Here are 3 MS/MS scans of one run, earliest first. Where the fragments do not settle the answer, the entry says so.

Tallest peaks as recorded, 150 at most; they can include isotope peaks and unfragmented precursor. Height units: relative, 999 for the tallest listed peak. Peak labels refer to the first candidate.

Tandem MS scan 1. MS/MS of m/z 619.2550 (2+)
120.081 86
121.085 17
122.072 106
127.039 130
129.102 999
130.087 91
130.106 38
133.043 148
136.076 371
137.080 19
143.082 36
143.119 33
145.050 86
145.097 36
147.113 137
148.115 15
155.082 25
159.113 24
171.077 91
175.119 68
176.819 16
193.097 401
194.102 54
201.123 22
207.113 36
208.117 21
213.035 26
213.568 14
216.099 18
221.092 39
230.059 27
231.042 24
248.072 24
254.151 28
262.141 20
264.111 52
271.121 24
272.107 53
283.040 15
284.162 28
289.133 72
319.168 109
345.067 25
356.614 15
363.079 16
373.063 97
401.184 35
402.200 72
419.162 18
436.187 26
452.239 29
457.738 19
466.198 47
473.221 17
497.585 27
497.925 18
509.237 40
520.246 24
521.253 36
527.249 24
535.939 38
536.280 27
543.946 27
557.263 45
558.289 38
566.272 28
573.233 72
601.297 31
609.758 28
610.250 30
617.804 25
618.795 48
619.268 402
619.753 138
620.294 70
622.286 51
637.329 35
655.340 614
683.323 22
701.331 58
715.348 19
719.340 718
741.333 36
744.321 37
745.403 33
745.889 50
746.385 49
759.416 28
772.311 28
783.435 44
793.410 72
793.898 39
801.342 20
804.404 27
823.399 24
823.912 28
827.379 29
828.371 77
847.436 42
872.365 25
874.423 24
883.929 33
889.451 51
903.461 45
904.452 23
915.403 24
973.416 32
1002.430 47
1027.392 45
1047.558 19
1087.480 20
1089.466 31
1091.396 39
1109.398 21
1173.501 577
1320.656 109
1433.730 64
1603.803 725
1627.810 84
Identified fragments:
y1 +K 147.113
y2 +D 262.141
y4 +M[Oxidation]G 466.198
y6 +GV 622.286
y7 +P 719.340
y8 +K 847.436
b2 +C[Pyro-carbamidomethyl]S 231.042
b7 772.311
b10 +M[Oxidation]GD 1091.396
y1-H2O 129.102
y1-NH3 130.087
y4-CH4SO 402.200
y6-CH4SO 558.289
y7-CH4SO 655.340
y7-H2O 701.331
y8-CH4SO 783.435
b2-H2O 213.035
b3-H2O 373.063
b10-CH4SO 1027.392
a3 363.079
a7 744.321
precursor-H2O^2 610.250
imm. C(cam) 133.043
y1-H2O 13C 130.106
y1 13C 148.115
Sequence: C[Pyro-carbamidomethyl]SC[Carbamidomethyl]KPGVM[Oxidation]GDK
How sure: 75%

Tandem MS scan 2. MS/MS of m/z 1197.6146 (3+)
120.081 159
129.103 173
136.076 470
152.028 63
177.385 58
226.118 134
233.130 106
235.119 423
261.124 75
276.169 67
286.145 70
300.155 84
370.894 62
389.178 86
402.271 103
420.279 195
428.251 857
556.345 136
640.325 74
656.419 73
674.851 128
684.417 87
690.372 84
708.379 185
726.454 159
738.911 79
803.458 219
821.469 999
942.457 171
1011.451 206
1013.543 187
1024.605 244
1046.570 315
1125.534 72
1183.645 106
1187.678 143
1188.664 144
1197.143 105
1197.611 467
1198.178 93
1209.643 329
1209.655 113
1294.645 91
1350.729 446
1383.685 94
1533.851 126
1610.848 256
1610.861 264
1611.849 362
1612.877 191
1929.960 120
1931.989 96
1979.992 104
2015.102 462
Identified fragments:
y4 428.251
y5 +K 556.345
y7 +GL 726.454
y8^2 +L 420.279
y10 +AN 1024.605
y11 +Y 1187.678
y12 +Y 1350.729
y14 +PY 1610.861
y17 +GDF 1929.960
b2 +HP 235.119
b7 708.379
b8 +L 821.469
b10 +PQ 1046.570
b11 +Y 1209.643
b13 +SS 1383.685
y1-H2O 129.103
y28-H2O^2 1611.849
b7-H2O 690.372
b8-H2O 803.458
b12-NH3^2 640.325
internal-PQ 226.118
internal-PY-CO 233.130
internal-PY 261.124
imm. F 120.081
imm. Y 136.076
Sequence: HPGGLFVLPQYSSYLGDFPYYYANLGLKPPSK with an M+2 precursor
How sure: 90%

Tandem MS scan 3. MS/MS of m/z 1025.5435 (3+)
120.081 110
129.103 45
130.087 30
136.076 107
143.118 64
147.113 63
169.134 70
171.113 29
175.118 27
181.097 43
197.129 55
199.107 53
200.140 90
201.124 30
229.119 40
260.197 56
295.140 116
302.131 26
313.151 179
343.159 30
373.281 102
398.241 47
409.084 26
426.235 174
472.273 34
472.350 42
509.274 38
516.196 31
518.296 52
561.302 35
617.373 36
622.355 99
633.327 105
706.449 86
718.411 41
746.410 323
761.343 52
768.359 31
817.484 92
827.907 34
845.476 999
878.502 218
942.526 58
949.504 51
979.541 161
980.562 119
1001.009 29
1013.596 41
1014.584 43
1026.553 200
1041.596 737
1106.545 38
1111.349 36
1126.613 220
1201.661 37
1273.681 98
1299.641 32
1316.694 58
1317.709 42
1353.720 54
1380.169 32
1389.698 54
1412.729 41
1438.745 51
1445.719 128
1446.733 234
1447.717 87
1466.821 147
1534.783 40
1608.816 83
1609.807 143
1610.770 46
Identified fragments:
y1 +K 147.113
y2 +L 260.197
y3 +I 373.281
y4 +V 472.350
y6 +AY 706.449
y8 +GD 878.502
y9 +T 979.541
y10 +F 1126.613
y11 +F 1273.681
y13 +GD 1445.719
y25^3 949.504
b2 +VE 229.119
b4 +K[Methyl]F 518.296
b5 +D 633.327
b6 +L 746.410
b7 +V 845.476
b8 +P 942.526
b9 +V 1041.596
b13 1466.821
y1-H2O 129.103
y1-NH3 130.087
a2 201.124
a6 718.411
a7 817.484
a9 1013.596
internal-VP-CO 169.134
internal-PT-CO 171.113
internal-PT-H2O 181.097
internal-VP 197.129
internal-PT 199.107
internal-PTN-H2O 295.140
internal-PTN 313.151
internal-PTNL 426.235
internal-PVPTN 509.274
internal-PVPTNL 622.355
imm. F 120.081
imm. Y 136.076
Sequence: VEK[Methyl]FDLVPVPTNLYGDFFTGDAYVILK
How sure: 85%

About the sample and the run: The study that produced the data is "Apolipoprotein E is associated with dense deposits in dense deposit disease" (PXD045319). Derived from Homo sapiens. The sample: material: laser-microdissected glomeruli (FFPE kidney biopsy). The proteins underwent trypsin digestion.